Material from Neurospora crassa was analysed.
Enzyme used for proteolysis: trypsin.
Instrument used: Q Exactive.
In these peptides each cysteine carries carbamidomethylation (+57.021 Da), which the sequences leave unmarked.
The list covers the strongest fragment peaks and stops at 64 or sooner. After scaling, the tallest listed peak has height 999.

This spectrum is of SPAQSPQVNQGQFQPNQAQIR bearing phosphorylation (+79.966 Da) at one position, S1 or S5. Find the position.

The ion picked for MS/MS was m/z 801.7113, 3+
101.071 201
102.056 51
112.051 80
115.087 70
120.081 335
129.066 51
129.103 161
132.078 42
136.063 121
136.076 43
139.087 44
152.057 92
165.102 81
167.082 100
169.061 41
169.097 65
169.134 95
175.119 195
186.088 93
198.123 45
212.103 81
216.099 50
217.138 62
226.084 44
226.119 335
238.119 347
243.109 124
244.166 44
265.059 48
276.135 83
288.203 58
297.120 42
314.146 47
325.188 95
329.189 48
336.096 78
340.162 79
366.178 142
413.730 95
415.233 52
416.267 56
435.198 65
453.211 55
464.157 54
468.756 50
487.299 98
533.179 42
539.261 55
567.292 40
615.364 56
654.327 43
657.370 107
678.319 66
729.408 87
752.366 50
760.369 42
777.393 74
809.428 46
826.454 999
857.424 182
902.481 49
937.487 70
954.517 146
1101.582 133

Localized to S1: S[+79.9663]PAQSPQVNQGQFQPNQAQIR. ion(s): b2 at 265.059, b3 at 336.096 and b4 at 464.157 | fits: S1 | does not fit: S5.

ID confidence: 99%
Marked peaks: 826.454: y7; 238.119: b3-H3PO4; 120.081: imm F; 226.119: internal PQ; 101.071: imm Q; 175.119: y1; 954.517: y8; 366.178: b4-H3PO4; 1101.582: y9; 243.109: internal NQ; 167.082: b2-H3PO4; 487.299: y4; 325.188: internal PQV; 413.730: y7++; 186.088: internal QG; 729.408: y6; 276.135: internal QF; 212.103: internal PN; 340.162: internal QPN; 336.096: b3; 777.393: b8-H3PO4; 937.487: y8-NH3; 678.319: b7-H3PO4; 169.097: internal PA; 288.203: y2; 615.364: y5; 416.267: y3; 539.261: internal PNQAQ; 453.211: b5-H3PO4; 464.157: b4; 216.099: internal QS; 265.059: b2; 314.146: internal QGQ; 809.428: y7-NH3; 198.123: internal PQ-CO; 533.179: b5-H2O; 567.292: internal PQVNQ